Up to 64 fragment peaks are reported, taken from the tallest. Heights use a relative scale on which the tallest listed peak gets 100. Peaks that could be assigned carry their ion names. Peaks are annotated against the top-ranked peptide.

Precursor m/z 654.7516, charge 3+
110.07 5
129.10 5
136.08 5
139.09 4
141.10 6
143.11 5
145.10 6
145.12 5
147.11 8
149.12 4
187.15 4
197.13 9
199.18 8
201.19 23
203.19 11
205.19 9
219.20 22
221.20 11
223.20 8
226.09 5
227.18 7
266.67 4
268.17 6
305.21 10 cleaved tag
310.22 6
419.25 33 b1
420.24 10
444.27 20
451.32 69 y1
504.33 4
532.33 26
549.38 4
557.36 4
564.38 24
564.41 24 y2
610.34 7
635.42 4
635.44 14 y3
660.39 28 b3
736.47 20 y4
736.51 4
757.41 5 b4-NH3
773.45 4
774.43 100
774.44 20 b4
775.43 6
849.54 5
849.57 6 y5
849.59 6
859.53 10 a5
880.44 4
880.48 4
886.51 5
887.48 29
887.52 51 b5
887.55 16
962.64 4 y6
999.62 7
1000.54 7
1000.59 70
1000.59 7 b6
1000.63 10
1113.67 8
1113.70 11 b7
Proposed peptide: (+304.21)-NLQNLLILTAIK(+304.21)
Estimated probability: 0.99
Also possible: none in contention
Modified residues: an iTRAQ 8-plex tag on the N-terminus and an iTRAQ 8-plex tag on K12
Chemical formula: C76[13C]14H160N22[15N]2O23
Calculated mass: 1961.2499 Da
Error: -8.6 ppm
Intensity explained: 35%
Cleavages seen: 10 of 11
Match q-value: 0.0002
Observed mass: 1961.233 Da
Residues whose order the peaks leave open: L2-Q3

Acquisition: This sample is of Felis catus origin. Sample conditions: time: 7 days post-infection. Proteins were proteolysed with trypsin. Analysis was carried out on TripleTOF 5600.